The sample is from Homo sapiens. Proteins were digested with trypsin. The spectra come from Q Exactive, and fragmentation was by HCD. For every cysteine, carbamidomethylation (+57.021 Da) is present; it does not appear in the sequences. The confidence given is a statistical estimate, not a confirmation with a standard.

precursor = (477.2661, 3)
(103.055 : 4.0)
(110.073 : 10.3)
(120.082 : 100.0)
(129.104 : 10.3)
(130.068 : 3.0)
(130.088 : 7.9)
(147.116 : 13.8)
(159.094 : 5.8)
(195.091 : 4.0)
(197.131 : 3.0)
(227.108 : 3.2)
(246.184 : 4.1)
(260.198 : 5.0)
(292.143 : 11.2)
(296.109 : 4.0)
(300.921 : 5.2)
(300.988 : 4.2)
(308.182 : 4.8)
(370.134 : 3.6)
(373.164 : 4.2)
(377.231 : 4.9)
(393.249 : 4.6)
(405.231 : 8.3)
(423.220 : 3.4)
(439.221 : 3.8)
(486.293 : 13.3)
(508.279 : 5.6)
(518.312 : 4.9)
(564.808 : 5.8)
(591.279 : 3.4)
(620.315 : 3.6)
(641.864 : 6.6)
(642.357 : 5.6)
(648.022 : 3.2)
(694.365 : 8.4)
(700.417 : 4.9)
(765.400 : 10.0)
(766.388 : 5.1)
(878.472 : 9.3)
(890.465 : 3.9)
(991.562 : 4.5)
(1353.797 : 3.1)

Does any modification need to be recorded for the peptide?
No modifications to list.

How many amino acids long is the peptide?
Length: 12 residues.

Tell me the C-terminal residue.
That is lysine (K).

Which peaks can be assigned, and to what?
147.116  y1 +K
246.184  y2 +V
393.249  y3 +F
197.131  y3(2+)
508.279  y4 +D
694.365  y5 +W
765.400  y6 +A
878.472  y7 +L
991.562  y8 +L
564.808  y9(2+) +H
641.864  y11(2+) +PG
129.104  y1-H2O
130.088  y1-NH3
292.143  int(PGH)
518.312  int(PGHLL)
110.073  immonium H
120.082  immonium F
159.094  immonium W

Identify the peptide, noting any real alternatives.
FPGHLLAWDFVK
ID confidence: 99%
Could also be: none found

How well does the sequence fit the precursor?
The calculated m/z equals 477.2591; accordingly, the error equals +14.7 ppm.